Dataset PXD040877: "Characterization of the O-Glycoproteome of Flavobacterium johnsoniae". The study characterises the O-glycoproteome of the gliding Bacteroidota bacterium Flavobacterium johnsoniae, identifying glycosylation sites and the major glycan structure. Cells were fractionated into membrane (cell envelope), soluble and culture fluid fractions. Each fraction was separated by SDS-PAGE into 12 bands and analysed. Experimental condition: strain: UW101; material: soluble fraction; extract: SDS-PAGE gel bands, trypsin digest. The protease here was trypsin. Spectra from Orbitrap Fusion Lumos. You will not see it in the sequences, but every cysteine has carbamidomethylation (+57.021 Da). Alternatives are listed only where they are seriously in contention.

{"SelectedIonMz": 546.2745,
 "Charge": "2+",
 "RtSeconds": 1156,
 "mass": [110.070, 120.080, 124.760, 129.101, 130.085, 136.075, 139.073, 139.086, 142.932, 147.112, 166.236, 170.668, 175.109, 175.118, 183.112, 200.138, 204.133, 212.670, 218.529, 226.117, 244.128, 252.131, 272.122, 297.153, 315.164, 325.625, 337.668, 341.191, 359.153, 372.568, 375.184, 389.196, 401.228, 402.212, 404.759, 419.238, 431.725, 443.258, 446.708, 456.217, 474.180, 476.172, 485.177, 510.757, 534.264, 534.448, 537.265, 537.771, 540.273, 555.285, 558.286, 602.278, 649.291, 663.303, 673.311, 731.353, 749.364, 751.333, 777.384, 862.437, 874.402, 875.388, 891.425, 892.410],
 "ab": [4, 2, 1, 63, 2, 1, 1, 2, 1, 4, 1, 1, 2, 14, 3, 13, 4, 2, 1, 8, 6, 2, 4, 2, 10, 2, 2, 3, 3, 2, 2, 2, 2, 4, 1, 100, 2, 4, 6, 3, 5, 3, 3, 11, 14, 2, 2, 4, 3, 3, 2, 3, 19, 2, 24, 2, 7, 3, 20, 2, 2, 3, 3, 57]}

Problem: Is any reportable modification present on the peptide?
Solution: Reportable modification: yes; deamidation on N5.

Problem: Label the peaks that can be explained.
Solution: {"F immonium": 120.08, "y_1": 175.12, "b_2-NH3": 183.11, "b_2": 200.14, "int(KD)": 244.13, "b_3-H2O": 297.15, "b_3": 315.16, "int(DKN[Deamidated])": 359.15, "y_6²⁺": 389.20, "y_3-H2O": 401.23, "y_3-NH3": 402.21, "y_3": 419.24, "b_4": 443.26, "y_7²⁺": 446.71, "int(DKN[Deamidated]D)": 474.18, "y_8²⁺": 510.76, "y_4": 534.26, "precursor-H2O²⁺": 537.27, "b_5-H2O": 540.27, "b_5": 558.29, "y_5": 649.29, "b_6": 673.31, "y_6": 777.38, "y_7-H2O": 874.40, "y_7-NH3": 875.39, "y_7": 892.41}

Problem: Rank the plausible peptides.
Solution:
1) AKDKN[Deamidated]DPFR (very high)

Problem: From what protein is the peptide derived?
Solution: Citrate synthase (Fjoh_0367, A5FN11), residues 292 to 300.